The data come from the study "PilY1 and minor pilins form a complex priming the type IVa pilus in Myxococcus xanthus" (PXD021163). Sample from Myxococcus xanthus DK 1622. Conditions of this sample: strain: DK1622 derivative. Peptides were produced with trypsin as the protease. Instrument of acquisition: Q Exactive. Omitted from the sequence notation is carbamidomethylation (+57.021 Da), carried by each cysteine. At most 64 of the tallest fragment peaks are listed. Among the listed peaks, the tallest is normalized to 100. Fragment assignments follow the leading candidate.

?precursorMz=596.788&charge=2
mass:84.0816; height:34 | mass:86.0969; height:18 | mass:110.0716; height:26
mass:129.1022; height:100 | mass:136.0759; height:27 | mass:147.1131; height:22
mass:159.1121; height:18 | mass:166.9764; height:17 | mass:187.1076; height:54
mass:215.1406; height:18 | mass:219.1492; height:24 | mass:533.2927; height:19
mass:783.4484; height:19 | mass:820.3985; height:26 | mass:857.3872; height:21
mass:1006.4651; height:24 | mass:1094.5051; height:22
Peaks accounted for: 147.1131 is y1+ +K | 533.2927 is y5+ | 820.3985 is y8+ +DTA | 1006.4651 is y10+ +GE | 187.1076 is b2+ +VS | 129.1022 is y1-H2O+ | 159.1121 is a2+ | 84.0816 is imm K-NH3
Sequence: VSGEDTASEAVK (confidence 0.90)
Modified residues: none | Chemical formula: C48H81N13O22 | Theoretical neutral mass: 1191.5619 Da | Explained intensity: 61% | Backbone bonds with an ion: 4 of 11 | Species: Myxococcus xanthus | Measured neutral mass: 1191.561 Da | Stretches of unproven order: V1-S2, G3-E4, D5-A7, S8-V11